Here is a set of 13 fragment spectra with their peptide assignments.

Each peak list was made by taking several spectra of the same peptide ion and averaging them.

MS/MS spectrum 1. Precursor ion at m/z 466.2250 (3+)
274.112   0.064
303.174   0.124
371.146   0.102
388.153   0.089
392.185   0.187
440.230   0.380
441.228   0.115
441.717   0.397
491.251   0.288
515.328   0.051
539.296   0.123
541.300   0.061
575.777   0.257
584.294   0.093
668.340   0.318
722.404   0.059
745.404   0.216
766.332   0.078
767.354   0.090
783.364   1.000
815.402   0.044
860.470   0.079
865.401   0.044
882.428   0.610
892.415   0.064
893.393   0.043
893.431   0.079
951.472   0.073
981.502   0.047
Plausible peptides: {"GGDWVVDEVHQR": "99%"}
Labelled peaks: 303.17 = y2 | 440.23 = y3 | 539.30 = y4 | 668.34 = y5 | 783.36 = y6 | 392.19 = y6²⁺ | 882.43 = y7 | 441.72 = y7²⁺ | 981.50 = y8 | 491.25 = y8²⁺ | 584.29 = y9²⁺ | 766.33 = y6-NH3 | 865.40 = y7-NH3 | 575.78 = y9-NH3²⁺ | 441.23 = y3 isotope

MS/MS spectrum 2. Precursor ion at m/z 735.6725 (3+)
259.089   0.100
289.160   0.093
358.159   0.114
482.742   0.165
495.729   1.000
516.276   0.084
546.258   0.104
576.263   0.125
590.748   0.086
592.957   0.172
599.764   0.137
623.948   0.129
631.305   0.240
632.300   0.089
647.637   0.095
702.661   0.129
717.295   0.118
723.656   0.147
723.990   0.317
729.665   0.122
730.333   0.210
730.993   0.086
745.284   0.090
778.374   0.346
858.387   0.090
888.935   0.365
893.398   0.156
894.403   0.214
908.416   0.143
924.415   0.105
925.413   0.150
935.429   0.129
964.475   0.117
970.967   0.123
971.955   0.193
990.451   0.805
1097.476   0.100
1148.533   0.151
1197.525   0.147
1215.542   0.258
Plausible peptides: {"EEVLNHFGMGTPDFDNLNR": "99%"}
Labelled peaks: 289.16 = y2 | 516.28 = y4 | 631.31 = y5 | 778.37 = y6 | 893.40 = y7 | 990.45 = y8 | 495.73 = y8²⁺ | 546.26 = y9²⁺ | 1148.53 = y10 | 924.42 = y16²⁺ | 259.09 = b2 | 358.16 = b3 | 1215.54 = b11 | 908.42 = b8-H2O | 1097.48 = b10-NH3 | 1197.53 = b11-H2O | 599.76 = b11-NH3²⁺ | 729.67 = parent-H2O³⁺ | 632.30 = y5 isotope

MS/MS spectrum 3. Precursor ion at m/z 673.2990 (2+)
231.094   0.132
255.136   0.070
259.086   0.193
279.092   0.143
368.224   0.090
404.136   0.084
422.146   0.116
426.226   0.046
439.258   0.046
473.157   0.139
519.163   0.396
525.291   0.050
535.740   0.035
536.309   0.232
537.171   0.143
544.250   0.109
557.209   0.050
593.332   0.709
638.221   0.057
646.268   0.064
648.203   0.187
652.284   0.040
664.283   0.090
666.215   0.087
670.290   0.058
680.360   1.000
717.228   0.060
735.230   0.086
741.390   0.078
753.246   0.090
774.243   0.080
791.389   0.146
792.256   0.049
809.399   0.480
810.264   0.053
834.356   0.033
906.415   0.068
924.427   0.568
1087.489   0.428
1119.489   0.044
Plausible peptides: {"EEYDESGPAIVH": "99%"}
Labelled peaks: 255.14 = y2 | 368.22 = y3 | 439.26 = y4 | 536.31 = y5 | 593.33 = y6 | 680.36 = y7 | 809.40 = y8 | 924.43 = y9 | 1087.49 = y10 | 544.25 = y10²⁺ | 259.09 = b2 | 422.15 = b3 | 537.17 = b4 | 666.22 = b5 | 753.25 = b6 | 810.26 = b7 | 791.39 = y8-H2O | 906.42 = y9-H2O | 404.14 = b3-H2O | 519.16 = b4-H2O | 648.20 = b5-H2O | 735.23 = b6-H2O | 792.26 = b7-H2O | 231.09 = a2 | 638.22 = a5 | 664.28 = parent-H2O²⁺ | 279.09 = int(YD)

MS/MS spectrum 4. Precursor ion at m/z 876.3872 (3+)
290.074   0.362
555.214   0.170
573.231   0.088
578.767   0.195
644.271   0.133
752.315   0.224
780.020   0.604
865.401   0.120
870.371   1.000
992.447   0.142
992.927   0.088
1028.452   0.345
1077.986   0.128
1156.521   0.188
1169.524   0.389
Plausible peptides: {"EC(+57.02)PSVAVC(+57.02)HTC(+57.02)GLPGHIAAEC(+57.02)SSK": "90%"}
Labelled peaks: 752.32 = y7 | 865.40 = y8 | 1156.52 = y11 | 578.77 = y11²⁺ | 992.45 = y18²⁺ | 1169.52 = y22²⁺ | 780.02 = y22³⁺ | 290.07 = b2 | 573.23 = b5 | 644.27 = b6 | 555.21 = b5-H2O | 870.37 = parent-H2O³⁺

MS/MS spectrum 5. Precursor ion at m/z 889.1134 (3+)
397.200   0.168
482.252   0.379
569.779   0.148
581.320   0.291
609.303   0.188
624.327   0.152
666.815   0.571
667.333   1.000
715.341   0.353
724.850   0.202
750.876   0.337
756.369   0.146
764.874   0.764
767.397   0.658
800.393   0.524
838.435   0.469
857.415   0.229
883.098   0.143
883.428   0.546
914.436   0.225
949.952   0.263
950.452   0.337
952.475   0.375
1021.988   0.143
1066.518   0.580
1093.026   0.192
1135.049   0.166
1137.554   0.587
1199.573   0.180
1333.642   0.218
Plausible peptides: {"GPLENLLDHLDDPVANNAWVYATK": "99%"}
Labelled peaks: 482.25 = y4 | 581.32 = y5 | 767.40 = y6 | 838.44 = y7 | 952.48 = y8 | 1066.52 = y9 | 1137.55 = y10 | 667.33 = y12²⁺ | 724.85 = y13²⁺ | 1135.05 = y20²⁺ | 1199.57 = y21²⁺ | 397.20 = b4 | 624.33 = b6 | 609.30 = b11²⁺ | 666.82 = b12²⁺ | 715.34 = b13²⁺ | 764.87 = b14²⁺ | 800.39 = b15²⁺ | 857.42 = b16²⁺ | 914.44 = b17²⁺ | 949.95 = b18²⁺ | 756.37 = b14-NH3²⁺ | 883.10 = parent-H2O³⁺ | 883.43 = parent-NH3³⁺ | 950.45 = b18²⁺ isotope

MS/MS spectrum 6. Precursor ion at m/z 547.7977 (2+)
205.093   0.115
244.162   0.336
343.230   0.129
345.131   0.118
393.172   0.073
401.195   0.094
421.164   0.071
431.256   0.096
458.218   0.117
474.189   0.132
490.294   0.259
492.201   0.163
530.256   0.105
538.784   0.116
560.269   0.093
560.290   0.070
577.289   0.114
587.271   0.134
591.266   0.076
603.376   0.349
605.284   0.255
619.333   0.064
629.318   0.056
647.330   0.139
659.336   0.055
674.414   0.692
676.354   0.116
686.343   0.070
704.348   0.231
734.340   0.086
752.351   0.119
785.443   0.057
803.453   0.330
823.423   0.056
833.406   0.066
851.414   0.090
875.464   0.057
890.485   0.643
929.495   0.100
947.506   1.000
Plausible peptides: {"FGSEAIFVPK": "99%"}
Labelled peaks: 244.16 = y2 | 343.23 = y3 | 490.29 = y4 | 603.38 = y5 | 674.41 = y6 | 803.45 = y7 | 890.49 = y8 | 947.51 = y9 | 205.09 = b2 | 421.16 = b4 | 492.20 = b5 | 605.28 = b6 | 752.35 = b7 | 851.41 = b8 | 785.44 = y7-H2O | 929.50 = y9-H2O | 474.19 = b5-H2O | 587.27 = b6-H2O | 734.34 = b7-H2O | 833.41 = b8-H2O | 393.17 = a4 | 577.29 = a6 | 823.42 = a8 | 538.78 = parent-H2O²⁺ | 345.13 = int(GSEA) | 401.20 = int(SEAI) | 431.26 = int(AIFV)

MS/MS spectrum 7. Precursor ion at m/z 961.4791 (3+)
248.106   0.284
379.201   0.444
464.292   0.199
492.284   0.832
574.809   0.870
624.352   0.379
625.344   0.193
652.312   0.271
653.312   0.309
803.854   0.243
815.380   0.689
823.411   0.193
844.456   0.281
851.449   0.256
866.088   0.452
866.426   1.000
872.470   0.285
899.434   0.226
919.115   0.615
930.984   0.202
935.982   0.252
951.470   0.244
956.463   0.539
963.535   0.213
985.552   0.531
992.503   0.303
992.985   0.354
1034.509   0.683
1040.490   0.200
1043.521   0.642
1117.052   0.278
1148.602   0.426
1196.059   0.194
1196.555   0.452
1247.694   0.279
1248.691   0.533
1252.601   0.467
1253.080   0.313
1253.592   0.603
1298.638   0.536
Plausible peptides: {"GAHLLC(+57.02)YPGAFNMTTGPLHWELLQR": "90%"}
Labelled peaks: 844.46 = y6 | 1248.69 = y10 | 1034.51 = y18²⁺ | 1196.06 = y20²⁺ | 1252.60 = y21²⁺ | 379.20 = b4 | 492.28 = b5 | 652.31 = b6 | 815.38 = b7 | 1040.49 = b10 | 951.47 = b18²⁺ | 963.54 = y7-H2O | 248.11 = b3-H2O | 464.29 = a5 | 1196.56 = y20²⁺ isotope

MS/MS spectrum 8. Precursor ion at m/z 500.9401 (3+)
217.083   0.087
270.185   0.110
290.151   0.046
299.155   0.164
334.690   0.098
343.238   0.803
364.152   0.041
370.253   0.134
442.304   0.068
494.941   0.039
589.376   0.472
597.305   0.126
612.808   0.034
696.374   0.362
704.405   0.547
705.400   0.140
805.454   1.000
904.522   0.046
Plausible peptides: {"GKQDAPVTDFVPVK": "90%"}
Labelled peaks: 343.24 = y3 | 442.30 = y4 | 589.38 = y5 | 704.41 = y6 | 805.45 = y7 | 904.52 = y8 | 597.31 = b6 | 299.16 = b6²⁺ | 696.37 = b7 | 290.15 = b6-H2O²⁺ | 494.94 = parent-H2O³⁺ | 217.08 = int(TD) | 364.15 = int(TDF) | 705.40 = y6 isotope

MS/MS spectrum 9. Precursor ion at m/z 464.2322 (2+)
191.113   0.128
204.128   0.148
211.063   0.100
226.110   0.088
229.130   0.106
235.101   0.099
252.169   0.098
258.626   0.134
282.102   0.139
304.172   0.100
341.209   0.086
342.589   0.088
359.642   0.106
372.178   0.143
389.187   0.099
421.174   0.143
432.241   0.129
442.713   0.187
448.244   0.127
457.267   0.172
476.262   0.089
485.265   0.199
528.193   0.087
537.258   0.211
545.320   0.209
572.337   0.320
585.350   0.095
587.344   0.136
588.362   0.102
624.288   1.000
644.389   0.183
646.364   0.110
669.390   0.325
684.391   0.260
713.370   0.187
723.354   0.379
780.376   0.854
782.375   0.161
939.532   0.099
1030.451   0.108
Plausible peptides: {"FGVSFADGK": "99%"}
Labelled peaks: 204.13 = y2 | 537.26 = y5 | 624.29 = y6 | 723.35 = y7 | 780.38 = y8 | 372.18 = y4-H2O

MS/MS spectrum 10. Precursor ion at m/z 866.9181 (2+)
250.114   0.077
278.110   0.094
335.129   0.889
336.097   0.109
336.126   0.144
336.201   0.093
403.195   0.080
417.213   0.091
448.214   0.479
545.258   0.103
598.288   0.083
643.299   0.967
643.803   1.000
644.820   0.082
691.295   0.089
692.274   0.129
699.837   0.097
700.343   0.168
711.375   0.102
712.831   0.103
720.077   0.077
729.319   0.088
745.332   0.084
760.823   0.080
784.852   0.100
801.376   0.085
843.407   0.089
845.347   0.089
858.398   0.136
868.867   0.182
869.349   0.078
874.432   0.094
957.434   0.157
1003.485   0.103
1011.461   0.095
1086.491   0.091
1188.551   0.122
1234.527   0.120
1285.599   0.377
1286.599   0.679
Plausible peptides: {"GNYLPADQYLNHAEK": "99%"}
Labelled peaks: 598.29 = y5 | 711.38 = y6 | 874.43 = y7 | 1188.55 = y10 | 1285.60 = y11 | 643.30 = y11²⁺ | 699.84 = y12²⁺ | 335.13 = b3 | 448.21 = b4 | 545.26 = b5 | 729.32 = b13²⁺ | 784.85 = b14-H2O²⁺ | 858.40 = parent-NH3²⁺ | 250.11 = int(NY-CO) | 278.11 = int(NY) | 643.80 = y11²⁺ isotope

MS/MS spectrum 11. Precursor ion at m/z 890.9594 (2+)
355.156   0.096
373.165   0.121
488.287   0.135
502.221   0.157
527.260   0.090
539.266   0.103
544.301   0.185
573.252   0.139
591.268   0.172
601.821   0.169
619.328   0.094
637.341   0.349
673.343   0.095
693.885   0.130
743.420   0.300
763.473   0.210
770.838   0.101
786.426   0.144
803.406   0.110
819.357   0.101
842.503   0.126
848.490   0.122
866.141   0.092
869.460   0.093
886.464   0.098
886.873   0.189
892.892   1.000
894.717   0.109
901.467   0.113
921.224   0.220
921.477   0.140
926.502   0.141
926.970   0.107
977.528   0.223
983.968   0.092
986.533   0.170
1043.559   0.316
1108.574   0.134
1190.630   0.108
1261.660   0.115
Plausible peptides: {"EAATFAFGSILEGPSVGK": "90%"}
Labelled peaks: 544.30 = y6 | 673.34 = y7 | 786.43 = y8 | 986.53 = y10 | 1043.56 = y11 | 1190.63 = y12 | 1261.66 = y13 | 373.17 = b4 | 591.27 = b6 | 355.16 = b4-H2O | 502.22 = b5-H2O | 573.25 = b6-H2O

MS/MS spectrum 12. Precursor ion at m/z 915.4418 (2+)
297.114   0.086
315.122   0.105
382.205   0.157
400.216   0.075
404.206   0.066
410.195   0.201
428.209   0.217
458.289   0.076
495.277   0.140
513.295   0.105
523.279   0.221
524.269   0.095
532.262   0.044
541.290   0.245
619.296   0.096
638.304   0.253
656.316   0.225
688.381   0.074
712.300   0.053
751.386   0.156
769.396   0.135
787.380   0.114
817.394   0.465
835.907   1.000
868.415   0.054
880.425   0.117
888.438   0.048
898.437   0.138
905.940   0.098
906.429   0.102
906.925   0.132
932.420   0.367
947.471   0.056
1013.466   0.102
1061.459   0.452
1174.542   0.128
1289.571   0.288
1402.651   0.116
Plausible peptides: {"EQGLIDIEDPTSQDAAK": "99%"}
Labelled peaks: 404.21 = y4 | 532.26 = y5 | 619.30 = y6 | 817.39 = y8 | 932.42 = y9 | 1061.46 = y10 | 1174.54 = y11 | 1289.57 = y12 | 1402.65 = y13 | 315.12 = b3 | 428.21 = b4 | 541.29 = b5 | 656.32 = b6 | 769.40 = b7 | 898.44 = b8 | 1013.47 = b9 | 297.11 = b3-H2O | 410.20 = b4-H2O | 523.28 = b5-H2O | 524.27 = b5-NH3 | 638.30 = b6-H2O | 751.39 = b7-H2O | 880.43 = b8-H2O | 400.22 = a4 | 513.30 = a5 | 906.43 = parent-H2O²⁺ | 906.93 = parent-H2O²⁺ isotope

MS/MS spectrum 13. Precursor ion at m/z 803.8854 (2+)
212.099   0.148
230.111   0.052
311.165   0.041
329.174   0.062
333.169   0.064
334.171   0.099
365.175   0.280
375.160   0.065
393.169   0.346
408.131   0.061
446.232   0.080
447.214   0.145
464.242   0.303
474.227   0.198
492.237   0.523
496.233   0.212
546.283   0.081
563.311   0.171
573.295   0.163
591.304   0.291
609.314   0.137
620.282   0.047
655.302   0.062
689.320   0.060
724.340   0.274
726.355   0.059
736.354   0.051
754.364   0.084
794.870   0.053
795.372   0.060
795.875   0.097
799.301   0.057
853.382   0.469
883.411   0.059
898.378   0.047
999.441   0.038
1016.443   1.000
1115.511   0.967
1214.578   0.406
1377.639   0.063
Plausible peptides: {"GTAYVVYEDIYDAK": "99%"}
Labelled peaks: 333.17 = y3 | 496.23 = y4 | 609.31 = y5 | 724.34 = y6 | 853.38 = y7 | 1016.44 = y8 | 1115.51 = y9 | 1214.58 = y10 | 1377.64 = y11 | 689.32 = y11²⁺ | 230.11 = b3 | 393.17 = b4 | 492.24 = b5 | 591.30 = b6 | 754.36 = b7 | 883.41 = b8 | 212.10 = b3-H2O | 375.16 = b4-H2O | 474.23 = b5-H2O | 573.30 = b6-H2O | 736.35 = b7-H2O | 365.18 = a4 | 464.24 = a5 | 563.31 = a6 | 794.87 = parent-H2O²⁺ | 334.17 = int(AYV) | 408.13 = int(YED) | 795.37 = parent-H2O²⁺ isotope | 795.88 = parent-H2O²⁺ 2nd isotope

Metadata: Sample species: Zea mays. Frag. method: CID.